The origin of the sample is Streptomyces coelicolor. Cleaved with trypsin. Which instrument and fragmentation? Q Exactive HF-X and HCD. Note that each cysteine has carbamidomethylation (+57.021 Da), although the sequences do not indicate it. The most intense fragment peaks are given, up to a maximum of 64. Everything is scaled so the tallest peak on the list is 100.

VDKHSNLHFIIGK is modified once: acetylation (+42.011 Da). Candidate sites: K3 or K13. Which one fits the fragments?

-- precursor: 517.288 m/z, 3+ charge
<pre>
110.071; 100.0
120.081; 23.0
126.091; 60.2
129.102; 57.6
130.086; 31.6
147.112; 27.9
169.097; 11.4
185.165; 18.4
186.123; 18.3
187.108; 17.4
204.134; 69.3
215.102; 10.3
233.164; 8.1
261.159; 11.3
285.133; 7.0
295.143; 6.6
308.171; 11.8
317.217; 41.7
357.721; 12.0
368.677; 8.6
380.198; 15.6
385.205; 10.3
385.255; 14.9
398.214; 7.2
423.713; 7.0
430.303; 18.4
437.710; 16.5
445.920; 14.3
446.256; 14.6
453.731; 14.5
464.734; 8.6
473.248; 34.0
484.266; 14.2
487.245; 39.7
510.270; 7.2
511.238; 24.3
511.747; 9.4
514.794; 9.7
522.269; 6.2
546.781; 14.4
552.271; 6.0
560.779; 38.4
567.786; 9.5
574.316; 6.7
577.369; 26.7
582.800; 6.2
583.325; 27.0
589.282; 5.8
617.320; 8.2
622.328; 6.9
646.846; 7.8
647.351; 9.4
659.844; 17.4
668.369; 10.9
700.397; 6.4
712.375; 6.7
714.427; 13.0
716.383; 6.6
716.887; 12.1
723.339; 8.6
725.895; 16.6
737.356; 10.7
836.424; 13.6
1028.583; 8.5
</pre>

With the modification on K3 there is a fit to y2 at 204.134, y3 at 317.217 and b8^2+ at 487.245; with it on K13 there is not. Position of the modification: K3. Written out: VDK(+42.01)HSNLHFIIGK.

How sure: 99%
Annotated peaks:
  110.071 imm(H)
  120.081 imm(F)
  126.091 imm(K(ac)-NH3)
  129.102 y1-H2O
  130.086 y1-NH3
  147.112 y1
  186.123 y2-H2O
  187.108 a2
  204.134 y2
  215.102 b2
  233.164 internal FI-CO
  261.159 internal FI
  285.133 internal HF
  308.171 internal K(+42.01)H
  317.217 y3
  357.721 y6^2+
  385.205 b3
  398.214 internal LHF
  430.303 y4
  445.920 y11^3+
  446.256 y11^3+ 13C
  484.266 y12^3+
  487.245 b8^2+
  514.794 y9^2+
  522.269 b4
  552.271 b9-NH3^2+
  560.779 b9^2+
  574.316 y10-H2O^2+
  577.369 y5
  583.325 y10^2+
  617.320 b10^2+
  714.427 y6
  716.887 y12-H2O^2+
  723.339 b6
  725.895 y12^2+
  836.424 b7
  1028.583 y9